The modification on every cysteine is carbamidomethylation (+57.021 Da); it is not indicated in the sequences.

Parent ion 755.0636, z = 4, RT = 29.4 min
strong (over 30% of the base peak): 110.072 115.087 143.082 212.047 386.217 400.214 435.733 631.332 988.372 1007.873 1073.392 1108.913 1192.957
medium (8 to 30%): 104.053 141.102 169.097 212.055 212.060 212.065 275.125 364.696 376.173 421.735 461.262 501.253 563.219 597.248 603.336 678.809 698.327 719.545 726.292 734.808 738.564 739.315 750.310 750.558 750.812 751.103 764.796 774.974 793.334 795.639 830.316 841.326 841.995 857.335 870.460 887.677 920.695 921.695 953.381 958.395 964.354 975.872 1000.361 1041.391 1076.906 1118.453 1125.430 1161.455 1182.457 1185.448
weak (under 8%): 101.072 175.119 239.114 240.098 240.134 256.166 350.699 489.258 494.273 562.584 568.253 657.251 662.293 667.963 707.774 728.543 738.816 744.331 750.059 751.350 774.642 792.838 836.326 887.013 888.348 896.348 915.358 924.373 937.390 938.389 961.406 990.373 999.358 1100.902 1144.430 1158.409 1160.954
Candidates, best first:
  AALTHHPAAMSN[+0.9840]GNMNTMGHMMEMMGSR | 0.60
  AALTHHPAAMSNGN[+0.9840]MNTMGHMMEMMGSR | 0.15
  AALTHHPAAMSNGNMN[+0.9840]TMGHMMEMMGSR | 0.10
The doubt is over which residue is modified.
From protein: Cyclic AMP-responsive element-binding protein 5 (CREB5, Q02930) | Residues: 238-265
Identified fragments, assuming the first: 435.733: b9 2+ | 400.214: b8 2+ | 631.332: b6 | 115.087: a2 | 110.072: immonium H | 143.082: b2 | 841.995: y23 3+ | 870.460: b9 | 750.812: prec-NH3 4+ | 104.053: immonium M | 678.809: b14-H2O 2+ | 364.696: b7 2+ | 376.173: int THH | 603.336: a6 | 719.545: y26 4+ | 1185.448: y22-NH3 2+ | 750.558: prec-H2O 4+ | 501.253: b10 2+ | 887.677: y24 3+ | 1000.361: y18-NH3 2+ | 175.119: y1 | 256.166: b3 | 240.134: int PAA | 489.258: int LTHH | 744.331: b15-H2O 2+ | 494.273: b5

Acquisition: Origin (species): Homo sapiens. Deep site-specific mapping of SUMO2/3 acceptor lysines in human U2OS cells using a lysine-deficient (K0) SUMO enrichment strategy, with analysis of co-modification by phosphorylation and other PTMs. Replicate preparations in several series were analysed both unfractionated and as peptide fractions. Sample details: strain: U2OS; material: cells; method: Q Exactive HF; fraction: F6. Digestion protease: trypsin. Fragmentation was carried out by HCD.